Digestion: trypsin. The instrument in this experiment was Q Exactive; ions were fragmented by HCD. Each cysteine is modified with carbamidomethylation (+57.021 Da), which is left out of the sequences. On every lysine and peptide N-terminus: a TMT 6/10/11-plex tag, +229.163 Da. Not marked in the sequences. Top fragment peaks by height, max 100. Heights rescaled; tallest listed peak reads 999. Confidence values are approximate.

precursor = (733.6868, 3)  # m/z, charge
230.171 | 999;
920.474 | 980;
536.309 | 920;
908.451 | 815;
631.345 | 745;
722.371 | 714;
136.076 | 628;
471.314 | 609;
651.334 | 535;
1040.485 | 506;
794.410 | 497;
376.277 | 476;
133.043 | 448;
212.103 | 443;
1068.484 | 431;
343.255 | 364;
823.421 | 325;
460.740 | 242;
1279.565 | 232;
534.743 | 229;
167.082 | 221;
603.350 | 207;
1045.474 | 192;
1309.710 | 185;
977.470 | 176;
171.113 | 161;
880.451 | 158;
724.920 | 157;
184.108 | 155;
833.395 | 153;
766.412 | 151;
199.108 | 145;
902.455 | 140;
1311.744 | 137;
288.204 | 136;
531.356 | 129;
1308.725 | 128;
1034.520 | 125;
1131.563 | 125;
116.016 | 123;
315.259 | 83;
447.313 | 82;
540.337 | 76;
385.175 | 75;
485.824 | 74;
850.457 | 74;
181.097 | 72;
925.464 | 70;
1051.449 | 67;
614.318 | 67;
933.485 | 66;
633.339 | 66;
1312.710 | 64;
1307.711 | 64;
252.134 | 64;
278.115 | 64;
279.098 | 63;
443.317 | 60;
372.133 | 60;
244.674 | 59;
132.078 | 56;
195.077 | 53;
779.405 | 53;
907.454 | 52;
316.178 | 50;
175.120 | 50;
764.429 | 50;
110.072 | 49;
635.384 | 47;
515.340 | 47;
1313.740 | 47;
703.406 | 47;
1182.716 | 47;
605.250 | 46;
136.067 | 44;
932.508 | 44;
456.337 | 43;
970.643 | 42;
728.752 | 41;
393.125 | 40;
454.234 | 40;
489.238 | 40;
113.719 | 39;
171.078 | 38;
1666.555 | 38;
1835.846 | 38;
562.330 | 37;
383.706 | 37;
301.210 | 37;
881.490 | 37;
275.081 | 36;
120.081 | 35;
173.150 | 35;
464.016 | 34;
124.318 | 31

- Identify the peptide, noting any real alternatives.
  * LQCYNCPNPTADCK (99%)

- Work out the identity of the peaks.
  m/z 133.04: imm C(cam)
m/z 136.08: imm Y
m/z 171.11: int PT-CO
m/z 181.10: int PT-H2O
m/z 184.11: int PN-CO
m/z 199.11: int PT
m/z 212.10: int PN
m/z 230.17: intact tag
m/z 275.08: int NC
m/z 278.12: int YN
m/z 315.26: a1
m/z 343.26: b1
m/z 372.13: int NCP
m/z 376.28: y1
m/z 385.18: int PTAD
m/z 443.32: a2
m/z 460.74: y6++
m/z 471.31: b2
m/z 536.31: y2
m/z 603.35: a3
m/z 614.32: b3-NH3
m/z 631.35: b3
m/z 651.33: y3
m/z 722.37: y4
m/z 766.41: a4
m/z 794.41: b4
m/z 823.42: y5
m/z 880.45: a5
m/z 902.46: y6-H2O
m/z 908.45: b5
m/z 920.47: y6
m/z 1034.52: y7
m/z 1040.49: a6
m/z 1051.45: b6-NH3
m/z 1068.48: b6
m/z 1131.56: y8

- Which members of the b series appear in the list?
  b1, b2, b3, b4, b5 and b6.

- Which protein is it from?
  CD59 glycoprotein (CD59, P13987), residues 26 to 39.

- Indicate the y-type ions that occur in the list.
  y1, y2, y3, y4, y5, y6, y7 and y8.

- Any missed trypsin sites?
  Zero missed sites.